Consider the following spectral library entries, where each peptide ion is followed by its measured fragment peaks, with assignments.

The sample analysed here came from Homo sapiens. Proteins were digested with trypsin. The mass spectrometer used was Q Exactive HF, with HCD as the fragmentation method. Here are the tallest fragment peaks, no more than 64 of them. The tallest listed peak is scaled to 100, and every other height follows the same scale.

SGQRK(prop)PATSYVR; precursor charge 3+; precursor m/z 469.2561
115.087 | 12
117.066 | 12 = a2
129.103 | 12
136.076 | 80 = imm Y
140.107 | 72
145.060 | 16 = b2
155.119 | 8
175.119 | 42 = y1
203.140 | 14
208.108 | 17
235.145 | 80 = int. YV-CO
257.161 | 7 = y2-NH3
263.139 | 18 = int. YV
264.135 | 16
271.177 | 23
274.189 | 10 = y2
282.182 | 8 = int. K(prop)P
298.172 | 9 = b5-H2O 2+
303.249 | 12
307.174 | 35 = b5 2+
333.707 | 8
355.700 | 17 = b6 2+
377.221 | 15
387.262 | 21
388.208 | 10 = y7-H2O 2+
391.221 | 11 = b7 2+
429.220 | 22 = b4
437.253 | 23 = y3
440.250 | 11 = y11 3+
442.312 | 20
446.248 | 38
462.919 | 10
463.253 | 16 = prec-H2O 3+
466.306 | 9
473.285 | 12
524.283 | 61 = y4
526.307 | 9 = int. GQRK(prop)
541.277 | 12
567.327 | 12 = y9 2+
569.376 | 10
585.348 | 14 = a5
589.800 | 28
590.311 | 15
602.325 | 21
613.341 | 38 = b5
622.348 | 9 = y10-H2O 2+
622.847 | 10 = y10-NH3 2+
625.331 | 100 = y5
631.354 | 20 = y10 2+
639.358 | 12
650.864 | 11 = y11-H2O 2+
651.355 | 8 = y11-NH3 2+
659.868 | 20 = y11 2+
668.434 | 30
672.378 | 14
673.365 | 96
678.359 | 12 = y6-H2O
696.370 | 22 = y6
736.471 | 11
753.492 | 8
775.413 | 17 = y7-H2O
781.436 | 11 = b7
793.420 | 29 = y7
836.427 | 30
Certainty: very likely

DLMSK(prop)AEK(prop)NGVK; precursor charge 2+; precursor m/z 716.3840
104.054 | 30 = imm M
110.072 | 6
120.081 | 7
125.071 | 9
129.103 | 14 = y1-H2O
130.086 | 7 = y1-NH3
136.076 | 9
140.095 | 4
140.107 | 100
147.113 | 12 = y1
157.134 | 18
175.120 | 19
201.124 | 67 = a2
215.139 | 4
219.080 | 4 = int. MS
228.170 | 4 = y2-H2O
229.119 | 53 = b2
254.150 | 5 = int. SK(prop)-H2O
256.143 | 12
256.202 | 69
272.161 | 10 = int. SK(prop)
282.182 | 6
284.140 | 15
284.196 | 10
303.204 | 11 = y3
303.237 | 9
315.138 | 4
343.197 | 7 = int. SK(prop)A
345.226 | 16
360.160 | 10 = b3
369.175 | 4
369.250 | 3
385.194 | 10 = int. MSK(prop)-H2O
403.200 | 5 = int. MSK(prop)
417.247 | 19 = y4
474.241 | 5 = int. MSK(prop)A
482.258 | 4
493.287 | 10 = y8 2+
504.320 | 10
536.806 | 12 = y9 2+
574.267 | 22
593.323 | 3 = y10-H2O 2+
601.370 | 20 = y5
602.296 | 16
708.352 | 4
712.401 | 5 = y6-H2O
713.387 | 4 = y6-NH3
730.413 | 32 = y6
784.428 | 4 = y7-NH3
787.456 | 4
801.450 | 75 = y7
821.428 | 4
822.036 | 4
864.396 | 34
985.569 | 25 = y8
1050.483 | 13
1054.579 | 5
1055.586 | 8 = y9-NH3
1072.605 | 50 = y9
1074.599 | 5
1085.500 | 12
1087.488 | 8
1147.531 | 72
1203.648 | 13 = y10
Certainty: very likely

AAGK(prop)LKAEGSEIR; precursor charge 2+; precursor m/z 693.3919
115.087 | 7 = a2
120.081 | 7
129.103 | 18
136.076 | 96
140.107 | 100
143.082 | 8 = b2
157.133 | 8
175.119 | 47 = y1
217.130 | 15
228.171 | 10
242.150 | 16
249.160 | 90
254.150 | 10
256.167 | 9
276.166 | 7
277.154 | 17
279.097 | 8
288.203 | 40 = y2
298.213 | 15
313.188 | 10 = int. AGK(prop)
333.189 | 39
369.252 | 7
384.224 | 38 = b4
392.182 | 13
426.274 | 6 = int. AGK(prop)L
469.316 | 8
474.281 | 6
497.317 | 12
517.311 | 10
561.301 | 26 = y5
569.757 | 8
574.333 | 61
578.834 | 7
593.845 | 10 = y10 2+
622.357 | 34 = y11 2+
657.876 | 16 = y12 2+
675.876 | 11
684.384 | 13 = prec-H2O 2+
690.342 | 22 = y6
696.439 | 9 = b7
713.438 | 8
714.444 | 8
758.454 | 36
761.380 | 61 = y7
814.483 | 8
815.490 | 8
825.487 | 8 = b8
841.490 | 10
889.476 | 65 = y8
905.483 | 7
906.490 | 9
926.452 | 6
928.522 | 25
992.522 | 16
993.526 | 19
1002.560 | 49 = y9
1015.609 | 9
1043.551 | 44
1044.553 | 46
1085.642 | 12
1086.646 | 23
1098.583 | 9 = b11
1107.549 | 30
1108.552 | 39
Certainty: very likely